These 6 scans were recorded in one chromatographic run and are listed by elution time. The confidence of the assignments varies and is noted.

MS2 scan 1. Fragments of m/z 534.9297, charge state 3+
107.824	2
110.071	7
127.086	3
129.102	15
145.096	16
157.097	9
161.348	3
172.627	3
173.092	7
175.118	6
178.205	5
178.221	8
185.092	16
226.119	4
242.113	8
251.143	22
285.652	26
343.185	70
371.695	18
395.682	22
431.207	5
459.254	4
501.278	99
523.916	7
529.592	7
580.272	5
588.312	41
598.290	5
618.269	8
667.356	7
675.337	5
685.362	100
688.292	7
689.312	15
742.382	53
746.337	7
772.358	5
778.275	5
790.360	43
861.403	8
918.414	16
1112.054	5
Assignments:
145.096	a2
157.097	internal PS-28
173.092	b2
175.118	y1
185.092	internal PS
226.119	internal PQ
242.113	internal GPS
251.143	y4^2+
285.652	y5-18^2+
343.185	y6^2+
371.695	y7^2+
395.682	b8^2+
431.207	b9^2+
459.254	b5
501.278	y4
588.312	y5
667.356	y6-18
675.337	b7
685.362	y6
742.382	y7
772.358	b8-18
790.360	b8
861.403	b9
918.414	b10
Best hit: TAKASSEDAGPSPQTR (prob. 0.99)
Monoisotopic mass: 1601.7645 Da; Explained intensity: 84%; Order taken from the database: T1-A2, K3-S5, S6-E7, P13-T15

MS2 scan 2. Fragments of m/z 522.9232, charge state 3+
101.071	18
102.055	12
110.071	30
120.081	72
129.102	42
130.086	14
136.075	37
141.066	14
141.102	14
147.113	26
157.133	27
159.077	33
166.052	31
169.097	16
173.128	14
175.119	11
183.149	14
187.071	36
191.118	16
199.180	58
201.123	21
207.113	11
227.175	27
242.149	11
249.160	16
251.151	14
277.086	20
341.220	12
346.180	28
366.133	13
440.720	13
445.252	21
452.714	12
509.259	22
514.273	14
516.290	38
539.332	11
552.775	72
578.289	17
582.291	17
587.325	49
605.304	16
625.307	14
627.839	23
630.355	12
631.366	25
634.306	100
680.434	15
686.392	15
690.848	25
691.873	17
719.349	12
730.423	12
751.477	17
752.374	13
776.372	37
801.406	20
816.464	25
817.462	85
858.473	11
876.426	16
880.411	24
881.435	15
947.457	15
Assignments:
101.071	imm(Q)
102.055	imm(E)
110.071	imm(H)
120.081	imm(F)
129.102	y1-18
130.086	y1-17
136.075	imm(Y)
147.113	y1
159.077	a2
187.071	b2
452.714	y9^2+
509.259	y10^2+
552.775	y11^2+
582.291	y6
625.307	y12-18^2+
634.306	y12^2+
690.848	y13^2+
719.349	y7
776.372	y8
Best hit: GEIYSLQGHGFGSSK (prob. 0.99)
Monoisotopic mass: 1565.7474 Da; Explained intensity: 40%; Order taken from the database: G1-E2, G10-S14

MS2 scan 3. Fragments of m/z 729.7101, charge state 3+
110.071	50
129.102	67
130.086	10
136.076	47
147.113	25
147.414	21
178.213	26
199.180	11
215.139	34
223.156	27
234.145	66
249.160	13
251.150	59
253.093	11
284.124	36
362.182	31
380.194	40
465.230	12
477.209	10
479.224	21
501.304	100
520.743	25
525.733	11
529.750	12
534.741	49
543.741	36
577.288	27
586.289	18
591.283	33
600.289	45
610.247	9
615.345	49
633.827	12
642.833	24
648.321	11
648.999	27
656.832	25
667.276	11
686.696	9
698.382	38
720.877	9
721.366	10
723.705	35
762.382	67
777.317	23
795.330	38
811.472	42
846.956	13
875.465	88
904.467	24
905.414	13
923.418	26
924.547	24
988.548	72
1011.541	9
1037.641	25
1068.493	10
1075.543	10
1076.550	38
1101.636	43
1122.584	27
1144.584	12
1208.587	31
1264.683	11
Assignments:
110.071	imm(H)
129.102	y1-18
130.086	y1-17
136.076	imm(Y)
147.113	y1
215.139	a2
223.156	internal LH-28
234.145	y2
251.150	internal LH
253.093	internal HD
362.182	b3-18
380.194	b3
477.209	b4-18
501.304	y5
534.741	b9-18^2+
543.741	b9^2+
591.283	b10-18^2+
600.289	b10^2+
610.247	b5
615.345	y6
648.321	b11-17^2+
648.999	y17^3+
656.832	b11^2+
667.276	b6
686.696	y18^3+
698.382	y7-64
723.705	parent-18^3+
762.382	y7
777.317	b7-18
795.330	b7
811.472	y8-64
846.956	y15^2+
875.465	y8
904.467	y16^2+
905.414	b8-18
923.418	b8
924.547	y9-64
988.548	y9
1037.641	y10-64
1101.636	y10
1264.683	y11
Best hit: ELHDN[Deamidated]GQKYLIIM[Oxidation]NPGISK (prob. 0.95)
Monoisotopic mass: 2186.1042 Da; Explained intensity: 77%; Order taken from the database: P15-I17

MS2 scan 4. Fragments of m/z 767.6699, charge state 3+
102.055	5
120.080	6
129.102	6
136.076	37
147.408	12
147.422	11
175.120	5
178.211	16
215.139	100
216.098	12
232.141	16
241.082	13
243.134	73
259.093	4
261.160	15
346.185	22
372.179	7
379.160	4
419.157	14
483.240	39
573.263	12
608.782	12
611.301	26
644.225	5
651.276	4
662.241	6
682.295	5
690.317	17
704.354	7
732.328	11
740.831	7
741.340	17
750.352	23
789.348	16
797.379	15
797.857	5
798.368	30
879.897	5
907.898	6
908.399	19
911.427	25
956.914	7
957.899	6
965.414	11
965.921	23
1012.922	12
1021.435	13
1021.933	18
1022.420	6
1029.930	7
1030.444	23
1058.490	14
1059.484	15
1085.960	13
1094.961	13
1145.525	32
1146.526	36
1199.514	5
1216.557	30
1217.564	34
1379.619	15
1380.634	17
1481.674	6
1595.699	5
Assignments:
102.055	imm(E)
120.080	imm(F)
136.076	imm(Y)
175.120	y1
215.139	a2
232.141	y2
241.082	internal EE-18
243.134	b2
259.093	internal EE
346.185	y3
372.179	b3
483.240	y4
573.263	y9^2+
608.782	y10^2+
611.301	y5
690.317	y11^2+
732.328	y12-17^2+
740.831	y12^2+
789.348	y13-18^2+
797.379	y6
798.368	y13^2+
879.897	y14^2+
908.399	y15^2+
911.427	y7
956.914	y16-17^2+
965.414	y16^2+
965.921	y16^2+ isotope
1021.435	y17-17^2+
1021.933	y17-17^2+ isotope
1022.420	y17-17^2+ 2nd isotope
1029.930	y17^2+
1058.490	y8
1059.484	y8 isotope
1085.960	y18-17^2+
1145.525	y9
1146.526	y9 isotope
1199.514	y10-17
1216.557	y10
1217.564	y10 isotope
1379.619	y11
1380.634	y11 isotope
1595.699	y13
Best hit: IEENGYN[Deamidated]TYASFNWQHNGR (prob. 0.75) or IEEN[Deamidated]GYNTYASFNWQHNGR (prob. 0.15)

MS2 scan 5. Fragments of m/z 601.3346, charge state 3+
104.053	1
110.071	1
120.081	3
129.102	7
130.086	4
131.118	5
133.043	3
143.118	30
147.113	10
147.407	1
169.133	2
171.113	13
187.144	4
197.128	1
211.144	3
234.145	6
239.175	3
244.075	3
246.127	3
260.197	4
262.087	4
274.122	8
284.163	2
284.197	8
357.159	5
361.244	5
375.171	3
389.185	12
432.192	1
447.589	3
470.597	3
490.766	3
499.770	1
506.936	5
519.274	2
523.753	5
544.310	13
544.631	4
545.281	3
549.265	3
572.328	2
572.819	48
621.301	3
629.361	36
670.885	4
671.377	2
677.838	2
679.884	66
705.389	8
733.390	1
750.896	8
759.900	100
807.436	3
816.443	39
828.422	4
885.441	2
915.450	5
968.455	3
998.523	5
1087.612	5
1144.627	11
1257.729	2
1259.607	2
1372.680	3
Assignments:
129.102	y1-18
130.086	y1-17
133.043	imm(C(cam))
143.118	a2
147.113	y1
171.113	b2
244.075	internal C[Carbamidomethyl]T-18
246.127	internal IC[Carbamidomethyl]-28
260.197	y2
262.087	internal C[Carbamidomethyl]T
274.122	internal IC[Carbamidomethyl]
284.197	b3
357.159	internal IC[Carbamidomethyl]T-18
361.244	y3
375.171	internal IC[Carbamidomethyl]T
432.192	internal C[Carbamidomethyl]TIG
506.936	y14^3+
544.310	y10^2+
544.631	y15^3+
545.281	b5
572.328	y5-17
572.819	y11^2+
629.361	y12^2+
670.885	y13-18^2+
671.377	y13-17^2+
679.884	y13^2+
750.896	y14-18^2+
759.900	y14^2+
807.436	y15-18^2+
816.443	y15^2+
1087.612	y10
1144.627	y11
Best hit: GIIC[Carbamidomethyl]TIGPASRSVETLK (prob. 0.99)
Monoisotopic mass: 1800.9768 Da; Explained intensity: 81%; Order taken from the database: G1-I2, P8-E14

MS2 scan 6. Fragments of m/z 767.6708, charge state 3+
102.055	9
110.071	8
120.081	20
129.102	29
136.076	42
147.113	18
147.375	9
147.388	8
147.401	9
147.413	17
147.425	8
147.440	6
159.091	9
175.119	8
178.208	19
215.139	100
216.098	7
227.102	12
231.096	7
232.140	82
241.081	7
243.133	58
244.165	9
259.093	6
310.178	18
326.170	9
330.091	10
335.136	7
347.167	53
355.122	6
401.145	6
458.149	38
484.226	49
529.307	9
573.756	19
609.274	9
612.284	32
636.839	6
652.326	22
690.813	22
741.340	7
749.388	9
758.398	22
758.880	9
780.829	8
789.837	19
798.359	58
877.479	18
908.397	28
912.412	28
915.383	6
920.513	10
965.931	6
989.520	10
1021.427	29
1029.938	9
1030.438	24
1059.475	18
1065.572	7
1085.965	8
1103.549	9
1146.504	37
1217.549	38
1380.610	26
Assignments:
102.055	imm(E)
110.071	imm(H)
120.081	imm(F)
136.076	imm(Y)
159.091	imm(W)
175.119	y1
215.139	a2
216.098	internal NT
231.096	internal EE-28
232.140	y2
241.081	internal EE-18
243.133	b2
259.093	internal EE
335.136	internal NGY
347.167	y3
484.226	y4
573.756	y9^2+
609.274	y10^2+
612.284	y5
690.813	y11^2+
741.340	y12^2+
789.837	y13-17^2+
798.359	y6
908.397	y15^2+
912.412	y7
1021.427	y17-17^2+
1029.938	y17^2+
1059.475	y8
1146.504	y9
1217.549	y10
1380.610	y11
Best hit: IEENGYNTYASFNWQHN[Deamidated]GR (prob. 0.99)
Monoisotopic mass: 2299.9883 Da; Explained intensity: 67%; Order taken from the database: I1-E2, E3-N4, G5-N7

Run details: Experimental condition: run type: standard; material: synthetic tryptic peptide pool. Spectra from Orbitrap Fusion ETD, fragmentation method HCD. These are synthetic peptides, not a digest.